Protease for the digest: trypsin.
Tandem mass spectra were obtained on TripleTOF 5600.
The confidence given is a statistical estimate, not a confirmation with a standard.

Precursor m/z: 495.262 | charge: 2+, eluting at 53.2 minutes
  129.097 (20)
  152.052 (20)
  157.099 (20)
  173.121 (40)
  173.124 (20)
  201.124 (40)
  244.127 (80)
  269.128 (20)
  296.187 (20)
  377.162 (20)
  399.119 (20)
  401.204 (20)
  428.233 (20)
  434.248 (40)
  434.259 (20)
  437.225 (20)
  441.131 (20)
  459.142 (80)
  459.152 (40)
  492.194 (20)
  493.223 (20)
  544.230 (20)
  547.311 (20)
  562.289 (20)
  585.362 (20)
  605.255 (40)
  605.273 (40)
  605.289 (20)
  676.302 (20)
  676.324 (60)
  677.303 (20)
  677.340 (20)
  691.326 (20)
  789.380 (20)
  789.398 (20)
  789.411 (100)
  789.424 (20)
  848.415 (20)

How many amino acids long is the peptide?
Number of residues: 9.

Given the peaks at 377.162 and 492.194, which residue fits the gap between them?
The gap amounts to 115.032; the matching residue is aspartate (D) at residue mass 115.027.

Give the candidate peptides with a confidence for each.
VTLALDKDD
How sure: 99%

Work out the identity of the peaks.
y3 = 377.162, y4 = 492.194, y5 = 605.273, y6 = 676.324, y7 = 789.398, b2 = 201.124

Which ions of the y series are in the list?
y3, y4, y5, y6 and y7.

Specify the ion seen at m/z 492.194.
m/z 492.194 is y4: the last 4 residues (DKDD), charge 1+.

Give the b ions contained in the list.
b2.

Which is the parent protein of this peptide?
Uncharacterized protein (CHLRE_05g243800v5, A8I5A0), residues 91 to 99.